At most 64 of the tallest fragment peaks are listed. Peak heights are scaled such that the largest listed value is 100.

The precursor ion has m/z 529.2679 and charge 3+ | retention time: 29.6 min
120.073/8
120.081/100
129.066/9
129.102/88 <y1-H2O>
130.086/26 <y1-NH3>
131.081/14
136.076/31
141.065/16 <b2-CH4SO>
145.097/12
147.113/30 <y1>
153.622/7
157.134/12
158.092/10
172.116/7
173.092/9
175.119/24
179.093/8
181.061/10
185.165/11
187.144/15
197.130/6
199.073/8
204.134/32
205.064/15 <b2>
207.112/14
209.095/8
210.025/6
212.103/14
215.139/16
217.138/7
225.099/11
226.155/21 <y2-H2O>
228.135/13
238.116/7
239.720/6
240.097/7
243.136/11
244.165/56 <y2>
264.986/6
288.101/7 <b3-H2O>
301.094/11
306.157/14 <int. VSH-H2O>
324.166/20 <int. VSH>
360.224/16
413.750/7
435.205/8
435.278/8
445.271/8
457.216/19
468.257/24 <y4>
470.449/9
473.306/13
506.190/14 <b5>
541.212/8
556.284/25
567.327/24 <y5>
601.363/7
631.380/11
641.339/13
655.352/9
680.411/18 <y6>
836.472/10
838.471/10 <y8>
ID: M(ox)GTAEIESALVSHPK, 99%
Modified residues: oxidation on M1 | Chemical formula: C67H112N18O24S | Calculated monoisotopic mass: 1584.7818 Da | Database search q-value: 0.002 | Protein match: Acetyl-coenzyme A synthetase (acs, A0AAW7I4T9) | Position in protein: 526-540

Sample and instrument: The study's record names Aeromonas bestiarum and Aeromonas rivuli. Proteolysis was carried out with trypsin. Measured on Q Exactive HF (HCD).